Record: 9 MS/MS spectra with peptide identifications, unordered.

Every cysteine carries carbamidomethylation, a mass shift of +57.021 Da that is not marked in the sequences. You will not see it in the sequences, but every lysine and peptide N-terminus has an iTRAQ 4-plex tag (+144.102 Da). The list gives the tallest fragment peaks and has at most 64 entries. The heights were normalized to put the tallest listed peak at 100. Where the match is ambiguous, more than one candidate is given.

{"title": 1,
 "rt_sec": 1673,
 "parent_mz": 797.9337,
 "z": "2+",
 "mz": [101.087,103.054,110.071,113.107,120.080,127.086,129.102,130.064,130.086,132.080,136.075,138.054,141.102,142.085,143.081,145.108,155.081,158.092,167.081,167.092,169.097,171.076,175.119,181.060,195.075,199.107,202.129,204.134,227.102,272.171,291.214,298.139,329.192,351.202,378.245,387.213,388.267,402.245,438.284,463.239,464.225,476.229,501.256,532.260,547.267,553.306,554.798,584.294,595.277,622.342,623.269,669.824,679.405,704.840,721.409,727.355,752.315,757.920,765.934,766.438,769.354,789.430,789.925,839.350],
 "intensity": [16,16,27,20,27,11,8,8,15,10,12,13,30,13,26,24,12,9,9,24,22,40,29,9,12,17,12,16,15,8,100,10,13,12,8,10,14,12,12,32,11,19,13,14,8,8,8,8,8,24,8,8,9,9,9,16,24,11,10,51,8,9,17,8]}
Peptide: AGNNM(+15.99)LLVGVHGPR - 90%
Mods: oxidation on M5
Matched intensity: 19%
Peak annotations: 175.119 -> y_1, 272.171 -> y_2, 329.192 -> y_3, 622.342 -> y_6, 721.409 -> y_7, 387.213 -> b_3, 501.256 -> b_4, 158.092 -> y_1-NH3, 584.294 -> b_5-CH4SO, 765.934 -> precursor-CH4SO++, 789.430 -> precursor-NH3++, 110.071 -> H immonium, 145.108 -> tag ion

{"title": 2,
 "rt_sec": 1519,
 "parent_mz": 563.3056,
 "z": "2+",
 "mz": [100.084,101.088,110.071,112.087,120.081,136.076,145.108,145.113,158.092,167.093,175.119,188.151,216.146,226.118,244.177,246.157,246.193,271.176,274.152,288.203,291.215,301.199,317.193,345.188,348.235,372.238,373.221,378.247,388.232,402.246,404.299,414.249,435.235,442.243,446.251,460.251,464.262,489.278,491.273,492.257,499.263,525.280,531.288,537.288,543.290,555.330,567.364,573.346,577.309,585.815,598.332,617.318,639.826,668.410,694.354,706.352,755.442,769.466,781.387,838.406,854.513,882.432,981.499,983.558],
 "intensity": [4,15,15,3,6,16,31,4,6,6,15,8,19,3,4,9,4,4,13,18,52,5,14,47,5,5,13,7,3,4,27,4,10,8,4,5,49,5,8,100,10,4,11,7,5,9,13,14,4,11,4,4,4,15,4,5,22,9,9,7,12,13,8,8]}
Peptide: VTSYGGELR - 90%
Mods: only the fixed ones
Matched intensity: 19%
Peak annotations: 175.119 -> y_1, 288.203 -> y_2, 531.288 -> y_5, 694.354 -> y_6, 781.387 -> y_7, 882.432 -> y_8, 244.177 -> b_1, 838.406 -> b_7, 158.092 -> y_1-NH3, 271.176 -> y_2-NH3, 414.249 -> b_3-H2O, 577.309 -> b_4-H2O, 112.087 -> R-NH3 immonium, 136.076 -> Y immonium, 145.108 -> tag ion

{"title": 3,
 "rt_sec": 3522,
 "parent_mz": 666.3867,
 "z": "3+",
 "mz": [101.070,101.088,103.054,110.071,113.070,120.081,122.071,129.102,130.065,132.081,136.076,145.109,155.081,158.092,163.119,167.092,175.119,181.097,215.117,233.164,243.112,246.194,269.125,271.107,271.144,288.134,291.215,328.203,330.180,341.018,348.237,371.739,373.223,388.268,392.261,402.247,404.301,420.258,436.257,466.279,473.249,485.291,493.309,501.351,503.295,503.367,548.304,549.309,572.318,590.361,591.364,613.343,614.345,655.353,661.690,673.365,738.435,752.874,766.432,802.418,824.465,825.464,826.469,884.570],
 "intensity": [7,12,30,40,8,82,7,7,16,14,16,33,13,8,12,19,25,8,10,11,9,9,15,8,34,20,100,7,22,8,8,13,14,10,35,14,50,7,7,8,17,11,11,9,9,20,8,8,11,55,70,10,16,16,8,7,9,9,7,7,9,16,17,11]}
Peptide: QAEVTFVGHPGNLVIK - 90%
Mods: only the fixed ones
Matched intensity: 36%
Peak annotations: 291.215 -> y_1, 404.301 -> y_2, 503.367 -> y_3, 884.570 -> y_7, 473.249 -> b_3, 572.318 -> b_4, 673.365 -> b_5, 655.353 -> b_5-H2O, 802.418 -> b_6-H2O, 269.125 -> int(PGN), 101.070 -> Q immonium, 110.071 -> H immonium, 120.081 -> F immonium, 145.109 -> tag ion

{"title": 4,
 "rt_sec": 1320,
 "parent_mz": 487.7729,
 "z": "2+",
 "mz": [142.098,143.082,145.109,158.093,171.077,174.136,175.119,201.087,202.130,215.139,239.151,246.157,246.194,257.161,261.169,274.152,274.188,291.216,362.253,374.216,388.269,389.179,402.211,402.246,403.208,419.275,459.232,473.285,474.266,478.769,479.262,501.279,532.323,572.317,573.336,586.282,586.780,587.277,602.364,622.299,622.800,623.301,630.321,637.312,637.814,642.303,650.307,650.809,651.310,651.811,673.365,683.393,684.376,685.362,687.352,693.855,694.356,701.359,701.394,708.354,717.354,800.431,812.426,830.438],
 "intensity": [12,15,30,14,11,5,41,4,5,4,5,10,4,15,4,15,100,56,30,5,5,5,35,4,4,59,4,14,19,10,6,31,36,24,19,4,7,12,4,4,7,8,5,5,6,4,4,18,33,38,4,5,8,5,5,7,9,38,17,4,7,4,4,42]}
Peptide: EQVAEVR - 99%
Mods: only the fixed ones
Matched intensity: 47%
Peak annotations: 175.119 -> y_1, 274.188 -> y_2, 474.266 -> y_4, 573.336 -> y_5, 701.394 -> y_6, 274.152 -> b_1, 402.211 -> b_2, 501.279 -> b_3, 572.317 -> b_4, 701.359 -> b_5, 800.431 -> b_6, 158.093 -> y_1-NH3, 257.161 -> y_2-NH3, 246.157 -> a_1, 374.216 -> a_2, 473.285 -> a_3, 673.365 -> a_5, 478.769 -> precursor-H2O++, 479.262 -> precursor-NH3++, 201.087 -> int(AE), 145.109 -> tag ion

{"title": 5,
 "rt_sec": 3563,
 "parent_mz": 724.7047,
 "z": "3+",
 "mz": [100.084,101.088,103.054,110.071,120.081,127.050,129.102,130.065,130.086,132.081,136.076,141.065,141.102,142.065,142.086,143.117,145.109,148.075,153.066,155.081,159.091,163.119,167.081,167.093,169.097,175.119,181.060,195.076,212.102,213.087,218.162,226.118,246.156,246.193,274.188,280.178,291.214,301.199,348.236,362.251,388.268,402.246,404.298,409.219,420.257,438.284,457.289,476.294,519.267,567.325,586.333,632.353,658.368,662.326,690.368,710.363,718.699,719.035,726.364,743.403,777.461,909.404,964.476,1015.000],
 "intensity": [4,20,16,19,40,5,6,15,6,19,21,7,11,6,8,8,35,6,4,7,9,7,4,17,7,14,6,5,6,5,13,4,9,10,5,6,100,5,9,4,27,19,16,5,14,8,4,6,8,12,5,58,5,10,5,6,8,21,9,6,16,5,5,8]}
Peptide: TFGSGEADCGLRPLFEK - 90%
Mods: only the fixed ones
Matched intensity: 45%
Peak annotations: 291.214 -> y_1, 420.257 -> y_2, 567.325 -> y_3, 777.461 -> y_5, 632.353 -> y_9++, 246.156 -> b_1, 909.404 -> b_8, 274.188 -> y_1-NH3, 402.246 -> y_2-H2O, 519.267 -> b_4-H2O, 218.162 -> a_1, 718.699 -> precursor-H2O+++, 719.035 -> precursor-NH3+++, 120.081 -> F immonium, 145.109 -> tag ion

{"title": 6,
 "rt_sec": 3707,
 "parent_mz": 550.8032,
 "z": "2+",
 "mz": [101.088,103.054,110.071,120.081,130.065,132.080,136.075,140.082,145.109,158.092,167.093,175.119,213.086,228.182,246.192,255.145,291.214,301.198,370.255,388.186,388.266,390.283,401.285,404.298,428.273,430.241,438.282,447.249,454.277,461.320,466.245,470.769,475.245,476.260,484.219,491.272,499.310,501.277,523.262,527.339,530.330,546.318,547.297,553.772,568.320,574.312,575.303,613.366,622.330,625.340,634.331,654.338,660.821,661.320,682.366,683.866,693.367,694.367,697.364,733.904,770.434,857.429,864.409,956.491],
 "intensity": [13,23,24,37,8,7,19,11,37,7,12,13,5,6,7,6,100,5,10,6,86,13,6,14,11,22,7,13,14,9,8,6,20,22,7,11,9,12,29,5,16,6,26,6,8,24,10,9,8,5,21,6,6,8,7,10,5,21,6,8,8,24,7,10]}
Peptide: VYFAGFPR - 99%
Mods: only the fixed ones
Matched intensity: 24%
Peak annotations: 175.119 -> y_1, 476.260 -> y_4, 547.297 -> y_5, 694.367 -> y_6, 857.429 -> y_7, 625.340 -> b_4, 682.366 -> b_5, 158.092 -> y_1-NH3, 255.145 -> y_2-NH3, 120.081 -> F immonium, 136.075 -> Y immonium, 145.109 -> tag ion

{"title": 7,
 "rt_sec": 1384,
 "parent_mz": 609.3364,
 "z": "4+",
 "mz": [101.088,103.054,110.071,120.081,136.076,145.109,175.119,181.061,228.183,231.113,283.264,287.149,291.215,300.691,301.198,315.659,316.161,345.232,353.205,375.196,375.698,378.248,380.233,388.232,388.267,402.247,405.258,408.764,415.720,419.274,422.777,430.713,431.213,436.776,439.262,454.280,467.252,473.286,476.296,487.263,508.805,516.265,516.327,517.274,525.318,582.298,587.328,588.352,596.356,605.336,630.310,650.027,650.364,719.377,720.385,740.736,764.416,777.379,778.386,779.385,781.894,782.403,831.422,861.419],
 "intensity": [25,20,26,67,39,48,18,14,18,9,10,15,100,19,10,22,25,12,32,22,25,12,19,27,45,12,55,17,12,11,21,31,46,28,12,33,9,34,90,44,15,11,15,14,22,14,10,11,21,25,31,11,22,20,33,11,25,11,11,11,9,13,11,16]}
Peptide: AVGDKLPECEAVCGKPK - 90%
Mods: only the fixed ones
Matched intensity: 29%
Peak annotations: 291.215 -> y_1, 388.267 -> y_2, 439.262 -> y_5++, 781.894 -> y_11++, 650.027 -> y_13+++, 487.263 -> b_4, 380.233 -> b_5++, 436.776 -> b_6++, 476.296 -> b_7-H2O++, 145.109 -> tag ion, 650.364 -> y_13+++ iso1, 782.403 -> y_11++ iso1

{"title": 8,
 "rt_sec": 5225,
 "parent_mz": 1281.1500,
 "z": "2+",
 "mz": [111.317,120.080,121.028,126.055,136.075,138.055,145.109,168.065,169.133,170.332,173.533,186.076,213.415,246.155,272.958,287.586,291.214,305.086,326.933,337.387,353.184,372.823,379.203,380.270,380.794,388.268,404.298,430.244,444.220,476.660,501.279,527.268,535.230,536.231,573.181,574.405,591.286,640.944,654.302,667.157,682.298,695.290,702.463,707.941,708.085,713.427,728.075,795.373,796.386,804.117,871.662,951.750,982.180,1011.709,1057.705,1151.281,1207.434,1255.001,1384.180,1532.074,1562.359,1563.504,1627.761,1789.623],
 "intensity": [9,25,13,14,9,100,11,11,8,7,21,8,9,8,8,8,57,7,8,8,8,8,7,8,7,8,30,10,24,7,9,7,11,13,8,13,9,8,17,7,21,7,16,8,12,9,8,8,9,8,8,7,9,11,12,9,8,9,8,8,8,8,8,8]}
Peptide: TECFITGWGETQGTFGAGLLK - 90%
Mods: only the fixed ones
Matched intensity: 27%
Peak annotations: 291.214 -> y_1, 404.298 -> y_2, 574.405 -> y_4, 702.463 -> y_6, 246.155 -> b_1, 535.230 -> b_3, 682.298 -> b_4, 795.373 -> b_5, 654.302 -> a_4, 120.080 -> F immonium, 145.109 -> tag ion

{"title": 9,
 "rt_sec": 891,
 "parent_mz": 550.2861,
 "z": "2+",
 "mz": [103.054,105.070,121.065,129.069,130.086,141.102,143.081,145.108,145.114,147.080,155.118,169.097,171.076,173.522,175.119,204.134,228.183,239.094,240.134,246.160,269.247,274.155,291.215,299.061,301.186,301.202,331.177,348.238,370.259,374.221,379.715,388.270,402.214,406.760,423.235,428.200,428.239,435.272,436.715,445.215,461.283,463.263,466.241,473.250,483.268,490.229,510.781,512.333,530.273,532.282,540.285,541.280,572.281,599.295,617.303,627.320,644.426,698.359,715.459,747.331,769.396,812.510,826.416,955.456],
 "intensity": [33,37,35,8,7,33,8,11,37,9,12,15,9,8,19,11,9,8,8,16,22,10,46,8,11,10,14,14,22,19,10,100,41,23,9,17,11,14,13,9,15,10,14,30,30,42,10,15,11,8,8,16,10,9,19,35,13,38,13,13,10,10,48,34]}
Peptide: EGAAGSPGGPR - 99%
Mods: only the fixed ones
Matched intensity: 31%
Peak annotations: 175.119 -> y_1, 483.268 -> y_5, 627.320 -> y_7, 698.359 -> y_8, 769.396 -> y_9, 826.416 -> y_10, 274.155 -> b_1, 331.177 -> b_2, 402.214 -> b_3, 473.250 -> b_4, 530.273 -> b_5, 617.303 -> b_6, 466.241 -> y_5-NH3, 599.295 -> b_6-H2O, 246.160 -> a_1, 374.221 -> a_3, 541.280 -> precursor-H2O++

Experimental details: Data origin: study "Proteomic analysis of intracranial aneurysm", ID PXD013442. The material is from Homo sapiens. Sample conditions: material: brain vessel tissue; groups in itraq mix: control and three intracranial aneurysm subgroups (pooled). The digesting enzyme was trypsin. For these measurements the instrument was LTQ Orbitrap and fragmentation was done by HCD.